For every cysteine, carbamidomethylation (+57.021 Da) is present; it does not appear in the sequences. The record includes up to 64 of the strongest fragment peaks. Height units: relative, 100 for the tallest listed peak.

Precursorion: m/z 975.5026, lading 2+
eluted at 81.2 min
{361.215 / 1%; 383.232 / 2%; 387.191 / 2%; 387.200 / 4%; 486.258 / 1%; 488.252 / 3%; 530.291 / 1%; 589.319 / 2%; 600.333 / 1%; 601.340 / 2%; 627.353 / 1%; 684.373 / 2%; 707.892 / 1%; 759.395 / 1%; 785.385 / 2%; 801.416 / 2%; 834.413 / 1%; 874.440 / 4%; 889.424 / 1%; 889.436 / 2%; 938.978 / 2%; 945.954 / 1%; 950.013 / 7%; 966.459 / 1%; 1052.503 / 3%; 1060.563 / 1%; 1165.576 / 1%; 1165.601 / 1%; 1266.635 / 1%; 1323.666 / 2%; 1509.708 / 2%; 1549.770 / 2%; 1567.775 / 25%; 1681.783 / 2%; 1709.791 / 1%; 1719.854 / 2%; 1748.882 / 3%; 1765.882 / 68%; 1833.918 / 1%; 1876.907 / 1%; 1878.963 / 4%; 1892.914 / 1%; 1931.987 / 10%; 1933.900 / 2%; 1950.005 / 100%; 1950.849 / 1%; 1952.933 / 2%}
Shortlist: {"ALPTPFGTIYSSNLTPDR": "99%"}
Molecular formula: C88H136N22O28; Calculated monoisotopic mass: 1948.9894 Da; Error: +0.6 ppm; Matched intensity: 79%; Bond coverage: 11 of 17; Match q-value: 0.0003; Residues the ladder does not order: P3-T4, P5-F6, S11-N13, P16-R18
Peak labels:
{361.215 / 1% ?; 383.232 / 2% b4; 387.191 / 2% ?; 387.200 / 4% y3; 486.258 / 1% ?; 488.252 / 3% y4; 530.291 / 1% ?; 589.319 / 2% ?; 600.333 / 1% ?; 601.340 / 2% y5; 627.353 / 1% b6; 684.373 / 2% b7; 707.892 / 1% ?; 759.395 / 1% ?; 785.385 / 2% y7-NH3; 801.416 / 2% ?; 834.413 / 1% ?; 874.440 / 4% y16-H2O^2; 889.424 / 1% ?; 889.436 / 2% y8; 938.978 / 2% ?; 945.954 / 1% ?; 950.013 / 7% ?; 966.459 / 1% ?; 1052.503 / 3% y9; 1060.563 / 1% ?; 1165.576 / 1% y10; 1165.601 / 1% ?; 1266.635 / 1% y11; 1323.666 / 2% y12; 1509.708 / 2% ?; 1549.770 / 2% y14-H2O; 1567.775 / 25% y14; 1681.783 / 2% ?; 1709.791 / 1% ?; 1719.854 / 2% ?; 1748.882 / 3% ?; 1765.882 / 68% y16; 1833.918 / 1% ?; 1876.907 / 1% ?; 1878.963 / 4% y17; 1892.914 / 1% ?; 1931.987 / 10% ?; 1933.900 / 2% ?; 1950.005 / 100% prec; 1950.849 / 1% ?; 1952.933 / 2% ?}

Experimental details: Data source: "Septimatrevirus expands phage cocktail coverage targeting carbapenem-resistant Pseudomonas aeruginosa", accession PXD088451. Proteins were cut into peptides with trypsin. Acquired on timsTOF HT.